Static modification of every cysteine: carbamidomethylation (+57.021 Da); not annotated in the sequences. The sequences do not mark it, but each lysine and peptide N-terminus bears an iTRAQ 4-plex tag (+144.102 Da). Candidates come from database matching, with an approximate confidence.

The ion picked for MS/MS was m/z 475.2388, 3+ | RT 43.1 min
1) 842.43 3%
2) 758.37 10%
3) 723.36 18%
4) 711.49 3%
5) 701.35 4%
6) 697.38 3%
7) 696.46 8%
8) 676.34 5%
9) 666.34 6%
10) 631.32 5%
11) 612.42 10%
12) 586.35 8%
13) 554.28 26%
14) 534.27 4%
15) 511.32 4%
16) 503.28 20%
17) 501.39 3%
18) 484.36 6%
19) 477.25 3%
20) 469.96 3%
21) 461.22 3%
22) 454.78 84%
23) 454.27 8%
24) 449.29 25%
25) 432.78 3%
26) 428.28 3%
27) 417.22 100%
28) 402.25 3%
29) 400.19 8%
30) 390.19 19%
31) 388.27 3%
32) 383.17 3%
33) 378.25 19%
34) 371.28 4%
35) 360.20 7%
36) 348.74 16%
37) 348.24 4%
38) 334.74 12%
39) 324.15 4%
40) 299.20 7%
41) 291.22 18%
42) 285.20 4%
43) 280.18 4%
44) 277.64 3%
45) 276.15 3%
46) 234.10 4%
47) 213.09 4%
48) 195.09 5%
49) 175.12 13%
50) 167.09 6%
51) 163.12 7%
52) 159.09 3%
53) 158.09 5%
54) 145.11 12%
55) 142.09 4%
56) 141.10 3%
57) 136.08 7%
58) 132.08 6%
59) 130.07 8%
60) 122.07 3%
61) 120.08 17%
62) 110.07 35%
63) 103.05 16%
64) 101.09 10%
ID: MNLYGFHGGQR
ID confidence: near certain
Alternatives: none
Modifications: only the fixed ones; Elemental formula: C60[13C]3H94N19[15N]O16S; Error: -0.2 ppm; Cleavages seen: 9 of 10; Order taken from the database: G9-Q10
Peak labels:
y4 417.22
immonium H 110.07
y5 554.28
b3 503.28
b2 390.19
b5 723.36
immonium F 120.08
y1 175.12
tag ion 145.11
y7 758.37
y4-NH3 400.19
immonium Y 136.08
y3 360.20
HG-CO internal 167.09
b4 666.34
HG internal 195.09
y1-NH3 158.09
y6 701.35
y5²⁺ 277.64
b1 276.15
y8²⁺ 461.22

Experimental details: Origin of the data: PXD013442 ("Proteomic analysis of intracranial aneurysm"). Sample: Homo sapiens. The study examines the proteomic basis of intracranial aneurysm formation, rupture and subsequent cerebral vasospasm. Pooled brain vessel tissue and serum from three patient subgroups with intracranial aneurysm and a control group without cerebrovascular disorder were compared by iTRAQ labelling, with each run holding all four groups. Conditions of this sample: material: brain vessel tissue; groups in itraq mix: control and three intracranial aneurysm subgroups (pooled). The peptides come from proteins digested with trypsin. Precursors were fragmented using HCD; instrument: LTQ Orbitrap.